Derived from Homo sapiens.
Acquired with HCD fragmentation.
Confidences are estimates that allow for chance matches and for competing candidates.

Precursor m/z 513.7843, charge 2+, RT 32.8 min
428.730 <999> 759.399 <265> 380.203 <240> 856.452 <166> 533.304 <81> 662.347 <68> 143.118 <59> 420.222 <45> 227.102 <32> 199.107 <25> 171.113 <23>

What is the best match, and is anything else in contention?
AVPPELTGSR
Reliability: confident, 99%

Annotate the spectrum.
143.118 a2; 171.113 b2; 199.107 int PE-28; 227.102 int PE; 380.203 y7^2; 420.222 y4; 428.730 y8^2; 533.304 y5; 662.347 y6; 759.399 y7; 856.452 y8

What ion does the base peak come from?
m/z 428.730 is y8^2: the last 8 residues (PPELTGSR), charge 2+.